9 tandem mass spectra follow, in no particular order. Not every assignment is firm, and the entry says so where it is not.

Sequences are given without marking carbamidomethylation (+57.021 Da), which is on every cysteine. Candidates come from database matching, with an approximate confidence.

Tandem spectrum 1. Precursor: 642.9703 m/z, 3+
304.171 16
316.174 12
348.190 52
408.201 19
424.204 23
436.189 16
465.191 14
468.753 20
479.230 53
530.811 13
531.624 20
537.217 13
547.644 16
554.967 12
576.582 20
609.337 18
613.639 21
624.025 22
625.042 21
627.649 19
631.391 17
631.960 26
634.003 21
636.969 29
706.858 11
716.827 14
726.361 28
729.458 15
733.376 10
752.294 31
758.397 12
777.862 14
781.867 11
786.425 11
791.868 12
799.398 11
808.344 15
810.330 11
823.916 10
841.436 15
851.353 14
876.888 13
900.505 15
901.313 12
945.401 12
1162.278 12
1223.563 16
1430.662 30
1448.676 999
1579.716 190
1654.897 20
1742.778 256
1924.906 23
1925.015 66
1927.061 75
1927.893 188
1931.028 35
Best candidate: AIYMPQNFYCIHVDR
Conf.: 90%
Share of listed intensity explained: 61%
Cleavages seen: 6 of 14
Peak annotations: b3 at 348.190 | b4 at 479.230 | precursor-H2O+++ at 636.969 | y6 at 799.398 | b14++ at 876.888 | y9 at 1223.563 | y11-H2O at 1430.662 | y11 at 1448.676 | y12 at 1579.716 | y13 at 1742.778

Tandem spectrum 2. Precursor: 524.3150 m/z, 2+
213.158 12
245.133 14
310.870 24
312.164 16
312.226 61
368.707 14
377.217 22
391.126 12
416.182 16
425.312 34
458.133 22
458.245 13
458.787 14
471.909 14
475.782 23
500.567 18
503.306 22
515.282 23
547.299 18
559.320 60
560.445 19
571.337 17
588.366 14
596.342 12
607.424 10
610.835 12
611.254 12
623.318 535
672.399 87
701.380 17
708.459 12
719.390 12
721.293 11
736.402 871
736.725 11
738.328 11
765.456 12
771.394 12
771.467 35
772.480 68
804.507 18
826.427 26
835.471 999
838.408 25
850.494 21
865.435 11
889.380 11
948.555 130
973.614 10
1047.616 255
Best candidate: VLVIVM[Oxidation]TTR
Conf.: 99%
Share of listed intensity explained: 77%
Cleavages seen: 5 of 8
Peak annotations: b2 at 213.158 | y5++ at 312.164 | b3 at 312.226 | y6++ at 368.707 | y3 at 377.217 | b4 at 425.312 | y5-CH4SO at 559.320 | y5 at 623.318 | y6-CH4SO at 672.399 | y6 at 736.402 | y7-CH4SO at 771.467 | y7 at 835.471 | y8 at 948.555

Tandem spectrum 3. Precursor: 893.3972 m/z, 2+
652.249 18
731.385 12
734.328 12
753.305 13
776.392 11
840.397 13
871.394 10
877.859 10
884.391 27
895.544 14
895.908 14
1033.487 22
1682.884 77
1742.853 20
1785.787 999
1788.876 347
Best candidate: HGYYMTPCILTNCR
Conf.: 60%
Peak annotations: b5 at 652.249 | b6 at 753.305 | precursor-H2O++ at 884.391 | y8 at 1033.487 | precursor at 1785.787

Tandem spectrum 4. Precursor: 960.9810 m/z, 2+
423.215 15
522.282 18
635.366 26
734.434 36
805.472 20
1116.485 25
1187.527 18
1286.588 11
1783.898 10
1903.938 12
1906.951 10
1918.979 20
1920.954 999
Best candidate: HWVVIVAGSNGWYNYR
Conf.: 90%
Share of listed intensity explained: 97%
Cleavages seen: 6 of 15
Peak annotations: b3 at 423.215 | b4 at 522.282 | b5 at 635.366 | b6 at 734.434 | b7 at 805.472 | y9 at 1116.485 | y10 at 1187.527 | y11 at 1286.588 | y15 at 1783.898 | precursor at 1920.954

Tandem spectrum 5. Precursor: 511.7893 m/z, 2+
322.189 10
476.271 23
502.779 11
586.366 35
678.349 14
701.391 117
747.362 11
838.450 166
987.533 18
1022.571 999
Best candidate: ALHDQLGLR
Conf.: 99%
Share of listed intensity explained: 98%
Cleavages seen: 5 of 8
Peak annotations: b3 at 322.189 | y8++ at 476.271 | precursor-H2O++ at 502.779 | y5 at 586.366 | b6 at 678.349 | y6 at 701.391 | y7 at 838.450 | precursor at 1022.571

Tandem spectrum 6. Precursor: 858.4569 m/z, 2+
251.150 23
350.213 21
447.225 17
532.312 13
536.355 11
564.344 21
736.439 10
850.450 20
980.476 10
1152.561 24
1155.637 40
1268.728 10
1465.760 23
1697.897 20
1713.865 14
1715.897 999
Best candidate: HLVTLTASTFTFSYK
Conf.: 90%
Share of listed intensity explained: 87%
Cleavages seen: 4 of 14
Peak annotations: b2 at 251.150 | y7++ at 447.225 | b7 at 736.439 | y8 at 980.476 | y10 at 1152.561 | y13 at 1465.760 | precursor at 1715.897

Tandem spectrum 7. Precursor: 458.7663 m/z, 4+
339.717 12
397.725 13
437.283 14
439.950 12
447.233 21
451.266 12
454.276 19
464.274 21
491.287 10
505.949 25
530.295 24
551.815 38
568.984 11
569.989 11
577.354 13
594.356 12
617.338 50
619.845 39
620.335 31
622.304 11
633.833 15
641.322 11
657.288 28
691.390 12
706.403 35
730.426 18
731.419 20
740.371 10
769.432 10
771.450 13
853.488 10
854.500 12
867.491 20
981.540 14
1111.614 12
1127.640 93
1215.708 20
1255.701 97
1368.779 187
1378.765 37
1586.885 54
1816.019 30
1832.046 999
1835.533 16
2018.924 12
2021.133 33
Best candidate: RHGILQFLHIYHAVK
Conf.: 99%
Share of listed intensity explained: 78%
Cleavages seen: 9 of 14
Peak annotations: y4 at 454.276 | b4 at 464.274 | b12+++ at 505.949 | b9++ at 551.815 | b5 at 577.354 | y5 at 617.338 | y10-NH3++ at 619.845 | y6 at 730.426 | y7 at 867.491 | y9 at 1127.640 | b10 at 1215.708 | y10 at 1255.701 | y11 at 1368.779 | b11 at 1378.765 | b13 at 1586.885 | precursor at 1832.046

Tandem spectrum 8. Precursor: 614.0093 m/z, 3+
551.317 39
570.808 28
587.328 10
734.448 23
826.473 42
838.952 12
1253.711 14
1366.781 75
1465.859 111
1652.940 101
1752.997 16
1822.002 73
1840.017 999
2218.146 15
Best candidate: STWVILHHKVYDLTK
Conf.: 90%
Share of listed intensity explained: 86%
Cleavages seen: 6 of 14
Peak annotations: y13+++ at 551.317 | y9++ at 570.808 | b5 at 587.328 | y13++ at 826.473 | b14-NH3++ at 838.952 | y10 at 1253.711 | y11 at 1366.781 | y12 at 1465.859 | y14 at 1752.997 | precursor at 1840.017

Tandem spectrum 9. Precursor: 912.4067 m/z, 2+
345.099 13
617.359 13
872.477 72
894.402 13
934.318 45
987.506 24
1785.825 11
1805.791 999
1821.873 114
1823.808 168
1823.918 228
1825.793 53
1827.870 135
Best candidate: WCQSM[Oxidation]QDPSASLLER
Conf.: 60%
Peak annotations: y5 at 617.359 | y8 at 872.477 | b7-H2O at 934.318 | y9 at 987.506 | precursor at 1823.808

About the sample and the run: The sample was obtained from Mus musculus. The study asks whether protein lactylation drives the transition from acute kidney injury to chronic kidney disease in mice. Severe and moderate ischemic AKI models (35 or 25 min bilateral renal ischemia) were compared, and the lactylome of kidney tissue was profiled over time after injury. The enzyme used for digestion was trypsin. Instrument: timsTOF Pro. Processing: isotope clusters collapsed and converted to charge 1; other peaks left as measured.